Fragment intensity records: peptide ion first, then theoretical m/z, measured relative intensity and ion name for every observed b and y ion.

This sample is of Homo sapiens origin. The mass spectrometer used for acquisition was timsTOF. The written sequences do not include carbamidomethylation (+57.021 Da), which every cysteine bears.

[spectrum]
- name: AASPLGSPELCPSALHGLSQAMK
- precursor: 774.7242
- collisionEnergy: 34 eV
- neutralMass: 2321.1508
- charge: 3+
584.304	100 [b7]
620.329	56 [y12 2+]
700.345	62 [y13 2+]
869.934	71 [y16 2+]
871.445	93 [y8]
913.450	100 [y17 2+]
941.961	72 [y18 2+]
998.503	97 [y19 2+]
1047.030	68 [y20 2+]

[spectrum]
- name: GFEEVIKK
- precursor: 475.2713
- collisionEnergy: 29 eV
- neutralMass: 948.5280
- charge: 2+
205.097	58 [b2]
275.208	63 [y2]
334.140	51 [b3]
388.292	55 [y3]
463.182	56 [b4]
487.360	51 [y4]
616.403	41 [y5]
675.335	26 [b6]
745.445	100 [y6]
892.514	23 [y7]

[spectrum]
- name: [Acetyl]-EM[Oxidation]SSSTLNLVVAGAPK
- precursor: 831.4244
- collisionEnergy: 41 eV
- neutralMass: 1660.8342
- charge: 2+
244.166	81 [y2]
315.203	73 [y3]
372.224	100 [y4]
443.261	53 [y5]
542.330	71 [y6]
641.398	58 [y7]
754.482	34 [y8]
868.525	56 [y9]
981.609	41 [y10]
1343.753	67 [y14]
1347.646	23 [b13]

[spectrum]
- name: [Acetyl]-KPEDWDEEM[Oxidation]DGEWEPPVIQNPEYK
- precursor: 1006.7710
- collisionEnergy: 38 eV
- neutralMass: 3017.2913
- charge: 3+
536.271	34 [y4]
592.819	100 [y10 2+]
650.314	40 [y5]
657.340	39 [y11 2+]
667.248	4 [b10 2+]
695.759	35 [b11 2+]
750.380	30 [y12 2+]
760.280	21 [b12 2+]
778.373	12 [y6]
853.320	35 [b13 2+]
891.457	34 [y7]
917.841	25 [b14 2+]
966.367	37 [b15 2+]
1064.428	39 [b17 2+]
1087.578	21 [y9]
1184.631	28 [y10]

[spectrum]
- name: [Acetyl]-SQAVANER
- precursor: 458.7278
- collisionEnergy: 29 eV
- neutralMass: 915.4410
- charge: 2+
304.162	100 [y2]
418.204	39 [y3]
428.214	31 [b4]
489.242	84 [y4]
588.310	79 [y5]
742.337	33 [b7]
787.406	82 [y7]